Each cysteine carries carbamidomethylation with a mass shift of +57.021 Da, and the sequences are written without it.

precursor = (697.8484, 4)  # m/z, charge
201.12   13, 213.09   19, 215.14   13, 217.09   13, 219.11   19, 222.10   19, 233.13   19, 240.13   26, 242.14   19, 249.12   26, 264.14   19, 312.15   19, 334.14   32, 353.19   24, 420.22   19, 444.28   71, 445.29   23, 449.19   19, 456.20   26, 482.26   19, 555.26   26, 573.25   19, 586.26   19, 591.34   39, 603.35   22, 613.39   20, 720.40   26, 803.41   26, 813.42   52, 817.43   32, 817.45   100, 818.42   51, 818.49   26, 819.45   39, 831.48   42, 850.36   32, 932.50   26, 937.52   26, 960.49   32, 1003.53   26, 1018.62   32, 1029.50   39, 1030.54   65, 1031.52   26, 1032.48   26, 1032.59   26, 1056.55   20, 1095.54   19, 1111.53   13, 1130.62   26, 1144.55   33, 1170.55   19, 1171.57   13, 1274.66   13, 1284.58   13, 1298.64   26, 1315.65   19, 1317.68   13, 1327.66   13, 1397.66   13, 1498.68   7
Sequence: AFDLRPPYAVEEQKDPDPEFPTVK (confidence 90%)
Error: -4.0 ppm
Matched intensity: 27%
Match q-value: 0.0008
Matched peaks: 219.11 is b2 | 334.14 is b3 | 444.28 is y4 | 720.40 is y6 | 817.45 is y7 | 932.50 is a8 | 960.49 is b8 | 1003.53 is a9 | 1031.52 is b9 | 1130.62 is b10 | 1144.55 is y10 | 1171.57 is y20^2

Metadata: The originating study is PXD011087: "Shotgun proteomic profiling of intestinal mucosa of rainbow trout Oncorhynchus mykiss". Taxonomy: Oncorhynchus mykiss. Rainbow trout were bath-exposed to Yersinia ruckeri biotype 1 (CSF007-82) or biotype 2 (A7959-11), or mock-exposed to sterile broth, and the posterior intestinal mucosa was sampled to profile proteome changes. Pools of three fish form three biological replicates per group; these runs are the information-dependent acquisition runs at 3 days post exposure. Conditions of this sample: material: posterior intestinal mucosa; treatment: Yersinia ruckeri biotype 2 (A7959-11) bath exposure; time: 3 days post exposure; extract: FASP tryptic digest. Digestion was done with trypsin. Analysis was carried out on TripleTOF 5600.